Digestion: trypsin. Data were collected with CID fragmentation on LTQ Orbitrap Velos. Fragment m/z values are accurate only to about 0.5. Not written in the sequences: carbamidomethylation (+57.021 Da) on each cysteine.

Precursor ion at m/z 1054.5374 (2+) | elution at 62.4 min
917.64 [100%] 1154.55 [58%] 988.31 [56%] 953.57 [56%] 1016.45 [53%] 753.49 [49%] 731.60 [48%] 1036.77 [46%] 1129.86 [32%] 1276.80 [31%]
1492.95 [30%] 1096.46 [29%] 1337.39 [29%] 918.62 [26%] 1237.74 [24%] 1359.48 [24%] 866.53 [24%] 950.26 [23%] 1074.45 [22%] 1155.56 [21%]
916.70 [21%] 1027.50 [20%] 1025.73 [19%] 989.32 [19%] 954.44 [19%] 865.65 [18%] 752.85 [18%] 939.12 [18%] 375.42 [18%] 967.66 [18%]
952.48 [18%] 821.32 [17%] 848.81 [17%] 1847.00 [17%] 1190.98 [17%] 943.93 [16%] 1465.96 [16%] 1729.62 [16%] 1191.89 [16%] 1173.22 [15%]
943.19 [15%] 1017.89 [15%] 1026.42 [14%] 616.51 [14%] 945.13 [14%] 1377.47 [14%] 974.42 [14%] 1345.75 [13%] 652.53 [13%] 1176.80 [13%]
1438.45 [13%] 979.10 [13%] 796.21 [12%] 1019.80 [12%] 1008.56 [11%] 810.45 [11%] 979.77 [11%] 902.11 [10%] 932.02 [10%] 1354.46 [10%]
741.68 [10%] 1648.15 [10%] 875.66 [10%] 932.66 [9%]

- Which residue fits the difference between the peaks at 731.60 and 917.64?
  The peaks are 186.04 apart, matching tryptophan (W) with residue mass 186.08.

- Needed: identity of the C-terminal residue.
  R (arginine).

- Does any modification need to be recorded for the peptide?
  Negative.

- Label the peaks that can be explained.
  y3 +LSR at 375.42, y6 +DQI at 731.60, y7 +W at 917.64, y8 +V at 1016.45, y9 +L at 1129.86, y10 +F at 1276.80, y12 +SE at 1492.95, y15(2+) +AGE at 875.66, b10 at 979.77, b17 at 1847.00, y17-18(2+) at 953.57, y5 or b7 at 616.51, y7 iso1 at 918.62

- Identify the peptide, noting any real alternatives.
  {"ALSSAGESEFLVWDQILSR": "99%"}

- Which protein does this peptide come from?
  Enolase (BN1708_008548, A0A0G4N5K5), residues 1124 to 1142; the same sequence is also encoded elsewhere (other genes: 4).

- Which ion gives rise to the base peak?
  The peak at m/z 917.64 is the ion y7, which here means the last 7 residues (WDQILSR), charge 1+.